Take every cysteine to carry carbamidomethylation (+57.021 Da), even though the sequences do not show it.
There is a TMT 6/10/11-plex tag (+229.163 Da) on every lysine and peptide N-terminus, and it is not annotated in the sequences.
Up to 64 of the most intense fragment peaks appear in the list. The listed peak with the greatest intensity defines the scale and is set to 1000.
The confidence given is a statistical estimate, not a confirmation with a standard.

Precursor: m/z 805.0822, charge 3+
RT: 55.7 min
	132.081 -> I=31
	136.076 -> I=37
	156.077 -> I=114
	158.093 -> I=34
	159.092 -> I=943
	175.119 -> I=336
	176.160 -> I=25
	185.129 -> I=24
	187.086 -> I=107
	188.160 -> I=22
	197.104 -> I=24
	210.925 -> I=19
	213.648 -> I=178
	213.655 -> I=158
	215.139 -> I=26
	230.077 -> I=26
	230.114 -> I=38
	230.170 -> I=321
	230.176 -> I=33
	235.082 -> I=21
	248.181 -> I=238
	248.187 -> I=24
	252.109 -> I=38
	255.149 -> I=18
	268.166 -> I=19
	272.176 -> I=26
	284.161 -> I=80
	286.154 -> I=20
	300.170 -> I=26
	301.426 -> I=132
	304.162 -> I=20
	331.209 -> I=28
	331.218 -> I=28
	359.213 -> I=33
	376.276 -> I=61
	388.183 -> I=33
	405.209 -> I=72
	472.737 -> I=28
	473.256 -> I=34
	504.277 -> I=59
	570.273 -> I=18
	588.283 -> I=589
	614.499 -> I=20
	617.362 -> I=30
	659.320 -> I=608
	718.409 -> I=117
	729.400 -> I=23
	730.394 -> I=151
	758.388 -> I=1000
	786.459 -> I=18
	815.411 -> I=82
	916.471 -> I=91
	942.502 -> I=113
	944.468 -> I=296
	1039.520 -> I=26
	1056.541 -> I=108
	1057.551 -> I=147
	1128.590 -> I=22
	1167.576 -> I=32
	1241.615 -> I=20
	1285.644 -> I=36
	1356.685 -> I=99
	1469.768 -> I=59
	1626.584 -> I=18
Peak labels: 158.093 -> y1-NH3, 159.092 -> Imm-W, 175.119 -> y1, 185.129 -> int LA, 215.139 -> int TL, 230.077 -> int ND, 230.114 -> int TQ, 230.170 -> cleaved tag, 252.109 -> int NH, 272.176 -> int WL-CO, 286.154 -> y2-H2O, 300.170 -> int WL, 304.162 -> y2, 331.218 -> a1, 359.213 -> b1, 388.183 -> y3-NH3, 405.209 -> y3, 473.256 -> b2, 504.277 -> y4, 570.273 -> b3-H2O, 588.283 -> b3, 617.362 -> y5, 659.320 -> b4, 718.409 -> y6, 730.394 -> a5, 758.388 -> b5, 916.471 -> a6, 942.502 -> y8, 944.468 -> b6, 1039.520 -> y9-NH3, 1056.541 -> y9, 1057.551 -> b7, 1128.590 -> b8, 1167.576 -> y10-NH3, 1285.644 -> y11, 1356.685 -> y12, 1469.768 -> y13
Sequence: ENDAVWLATQNHSTLVTER
Probability correct: 0.99
Mods: only the fixed ones | Chemical formula: C101[13C]4H166N29[15N]O35 | Backbone bonds with an ion: 16 of 18 | Protein's organism: Mus musculus | Precursor neutral mass: 2412.225 Da | Order not shown by the fragments: T9-Q10, H12-S13

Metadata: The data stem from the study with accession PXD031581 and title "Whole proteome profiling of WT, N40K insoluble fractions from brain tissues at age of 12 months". The sample was sourced from Mus musculus. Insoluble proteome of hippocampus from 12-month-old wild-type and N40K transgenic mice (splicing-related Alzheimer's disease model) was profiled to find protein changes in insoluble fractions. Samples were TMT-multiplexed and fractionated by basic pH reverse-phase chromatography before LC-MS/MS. Experimental condition: run type: fraction series; material: hippocampus; time: 12 months of age; extract: RIPA-insoluble fraction (8 M urea, 2% SDS); tmt mix: wild type and N40K transgenic; fraction: 33. The protease used was trypsin. The mass spectrometer used was Q Exactive HF, with HCD as the fragmentation method.